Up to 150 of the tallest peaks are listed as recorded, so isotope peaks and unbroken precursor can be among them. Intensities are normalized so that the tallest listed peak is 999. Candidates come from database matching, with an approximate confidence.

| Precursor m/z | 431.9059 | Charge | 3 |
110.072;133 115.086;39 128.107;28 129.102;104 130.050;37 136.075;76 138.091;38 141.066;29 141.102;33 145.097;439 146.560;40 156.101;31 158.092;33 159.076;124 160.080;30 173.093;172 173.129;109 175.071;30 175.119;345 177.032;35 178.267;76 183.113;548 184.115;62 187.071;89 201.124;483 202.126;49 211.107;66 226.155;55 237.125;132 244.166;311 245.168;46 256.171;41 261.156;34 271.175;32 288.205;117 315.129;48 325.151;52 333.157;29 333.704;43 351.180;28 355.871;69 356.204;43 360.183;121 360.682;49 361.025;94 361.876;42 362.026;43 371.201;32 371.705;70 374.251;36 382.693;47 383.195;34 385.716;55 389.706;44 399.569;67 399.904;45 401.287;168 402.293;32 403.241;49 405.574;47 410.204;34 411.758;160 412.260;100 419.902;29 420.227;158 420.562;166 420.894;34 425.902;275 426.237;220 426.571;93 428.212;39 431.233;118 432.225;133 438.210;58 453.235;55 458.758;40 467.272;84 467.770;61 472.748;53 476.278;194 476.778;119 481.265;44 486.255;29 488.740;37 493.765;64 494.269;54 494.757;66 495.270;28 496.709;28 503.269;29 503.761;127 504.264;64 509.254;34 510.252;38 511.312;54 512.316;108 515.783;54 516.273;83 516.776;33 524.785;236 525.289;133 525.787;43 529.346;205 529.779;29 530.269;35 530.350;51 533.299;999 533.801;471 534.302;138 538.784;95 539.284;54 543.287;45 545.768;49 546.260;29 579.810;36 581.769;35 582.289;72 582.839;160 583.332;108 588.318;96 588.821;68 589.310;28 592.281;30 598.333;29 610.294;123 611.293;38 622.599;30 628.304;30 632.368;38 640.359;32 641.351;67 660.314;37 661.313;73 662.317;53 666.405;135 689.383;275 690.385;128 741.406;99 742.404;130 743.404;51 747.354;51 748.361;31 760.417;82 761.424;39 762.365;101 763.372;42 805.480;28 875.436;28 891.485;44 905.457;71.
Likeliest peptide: EVNERHQILR [0.99]
Formula: C54H92N20O17 | Precursor error: +0.7 ppm | Share of listed intensity explained: 46% | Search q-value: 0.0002 | Protein match: rRNA methyltransferase 2, mitochondrial (MRM2, Q9UI43) | Precursor neutral mass: 1292.696 Da | Order not fixed by the main ion series: none
Annotation:
m/z 533.30: y8^2
m/z 201.12: a2
m/z 533.80: y8^2 isotope
m/z 175.12: y1
m/z 425.90: precursor-H2O^3
m/z 524.79: y8-NH3^2
m/z 426.24: precursor-H2O^3 isotope
m/z 529.35: y4
m/z 476.28: y7^2
m/z 401.29: y3
m/z 582.84: y9^2
m/z 411.76: y6^2
m/z 534.30: y8^2 2nd isotope
m/z 666.41: y5
m/z 110.07: imm H
m/z 525.29: y8-NH3^2 isotope
m/z 503.76: b8^2
m/z 610.29: b5-H2O
m/z 476.78: y7^2 isotope
m/z 288.21: y2
m/z 512.32: y4-NH3
m/z 412.26: y6^2 isotope
m/z 426.57: precursor-H2O^3 2nd isotope
m/z 467.27: y7-H2O^2
m/z 355.87: y8^3
m/z 494.76: b8-H2O^2
m/z 211.11: b2-H2O
m/z 504.26: b8^2 isotope
m/z 467.77: y7-H2O^2 isotope
m/z 438.21: b7-H2O^2
m/z 325.15: b3-H2O
m/z 530.35: y4 isotope
m/z 747.35: b6-H2O
m/z 403.24: y6-NH3^2
m/z 202.13: a2 isotope
m/z 333.70: y5^2
m/z 525.79: y8-NH3^2 2nd isotope
m/z 356.20: y8^3 isotope
m/z 611.29: b5-H2O isotope
m/z 158.09: y1-NH3
m/z 402.29: y3 isotope
m/z 271.18: y2-NH3
m/z 748.36: b6-H2O isotope
m/z 628.30: b5
m/z 805.48: y6-NH3

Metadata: The sample is from Homo sapiens. Experimental condition: clinical group: acute myeloid leukemia; extract: HLA-bound peptides (immunoprecipitation). Take into account that no protease digestion was applied to these peptides. Fragmentation | HCD.